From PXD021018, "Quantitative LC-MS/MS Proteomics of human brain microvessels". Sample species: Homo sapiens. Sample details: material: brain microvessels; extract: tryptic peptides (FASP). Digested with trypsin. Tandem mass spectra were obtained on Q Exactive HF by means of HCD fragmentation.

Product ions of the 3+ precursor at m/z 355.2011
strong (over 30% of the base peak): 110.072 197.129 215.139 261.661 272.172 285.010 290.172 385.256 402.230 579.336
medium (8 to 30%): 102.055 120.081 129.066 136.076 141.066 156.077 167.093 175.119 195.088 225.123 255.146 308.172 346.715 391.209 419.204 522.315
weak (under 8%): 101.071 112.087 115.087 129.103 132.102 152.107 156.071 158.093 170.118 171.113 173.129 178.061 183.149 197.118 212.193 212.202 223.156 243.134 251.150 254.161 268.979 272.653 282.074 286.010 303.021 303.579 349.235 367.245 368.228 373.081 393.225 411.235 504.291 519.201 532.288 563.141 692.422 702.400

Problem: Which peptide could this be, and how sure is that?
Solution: ELELGHLPR
Posterior probability: 99%

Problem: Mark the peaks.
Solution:
y2	272.17
y3	385.26
y5(2+)	290.17
H immonium	110.07
y4(2+)	261.66
a2	215.14
y5	579.34
y7-18(2+)	402.23
a1	102.06
int GH	195.09
y1	175.12
b2-18	225.12
int LGH	308.17
y6(2+)	346.72
y4	522.32
int GH-28	167.09
y2-17	255.15
int HL	251.15
y6	692.42
b2	243.13
y7(2+)	411.24
R-17 immonium	112.09
y2-18	254.16
int HL-28	223.16
y1-17	158.09
int LG	171.11
y3-17	368.23
y3-18	367.25

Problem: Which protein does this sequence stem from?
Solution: Ras-interacting protein 1 (RASIP1, Q5U651), residues 589 to 597.

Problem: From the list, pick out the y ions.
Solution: y1, y2, y3, y4, y5, y6 and y7.

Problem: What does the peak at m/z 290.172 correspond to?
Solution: The peak at m/z 290.172 is the ion y5(2+), which here means the last 5 residues (GHLPR), charge 2+.

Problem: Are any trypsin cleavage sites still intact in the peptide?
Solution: The peptide contains none.